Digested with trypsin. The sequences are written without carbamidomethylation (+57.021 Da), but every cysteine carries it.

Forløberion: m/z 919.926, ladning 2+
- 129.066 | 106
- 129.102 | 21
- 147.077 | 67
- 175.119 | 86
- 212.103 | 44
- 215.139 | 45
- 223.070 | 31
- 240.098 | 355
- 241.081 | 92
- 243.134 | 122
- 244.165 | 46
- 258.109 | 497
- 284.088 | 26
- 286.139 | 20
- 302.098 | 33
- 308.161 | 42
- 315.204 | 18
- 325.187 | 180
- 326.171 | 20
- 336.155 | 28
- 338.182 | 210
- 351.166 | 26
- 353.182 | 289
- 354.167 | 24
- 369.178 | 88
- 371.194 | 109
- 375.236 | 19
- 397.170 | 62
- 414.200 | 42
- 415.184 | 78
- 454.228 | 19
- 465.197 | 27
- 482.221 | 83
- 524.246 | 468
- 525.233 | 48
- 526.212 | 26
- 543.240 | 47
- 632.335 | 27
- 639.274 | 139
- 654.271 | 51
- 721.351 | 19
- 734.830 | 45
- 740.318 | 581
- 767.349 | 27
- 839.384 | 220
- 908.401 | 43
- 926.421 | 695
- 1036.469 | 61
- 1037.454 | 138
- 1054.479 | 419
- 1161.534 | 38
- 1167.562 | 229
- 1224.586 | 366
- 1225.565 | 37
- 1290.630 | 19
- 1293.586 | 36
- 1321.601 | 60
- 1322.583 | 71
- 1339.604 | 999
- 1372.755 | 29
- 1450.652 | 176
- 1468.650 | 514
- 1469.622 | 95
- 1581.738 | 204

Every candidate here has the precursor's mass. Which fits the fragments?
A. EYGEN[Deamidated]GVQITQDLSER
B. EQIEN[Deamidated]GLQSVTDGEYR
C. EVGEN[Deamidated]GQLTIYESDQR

EQIEN[Deamidated]GLQSVTDGEYR, candidate B. b and y ions that find a matching peak: 1 for A, 16 for B and 3 for C.

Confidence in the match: 99%
Matched peaks: 1339.604 y(12); 926.421 y(8); 740.318 y(6); 1468.650 y(13); 258.109 b(2); 524.246 y(4); 1054.479 y(9); 1224.586 y(11); 240.098 b(2)-18; 353.182 b(3)-18; 1167.562 y(10); 839.384 y(7); 338.182 y(2); 1581.738 y(14); 1450.652 y(13)-18; 639.274 y(5); 1037.454 y(9)-17; 243.134 internal IE; 371.194 b(3); 241.081 b(2)-17; 175.119 y(1); 482.221 b(4)-18; 415.184 internal IEN[Deamidated]G; 1322.583 y(12)-17; 1036.469 y(9)-18; 1321.601 y(12)-18; 654.271 b(6)-18; 215.139 internal IE-28; 734.830 y(13)^2; 414.200 internal N[Deamidated]GLQ; 302.098 internal EN[Deamidated]G; 284.088 internal EN[Deamidated]G-18; 354.167 b(3)-17; 286.139 internal N[Deamidated]GL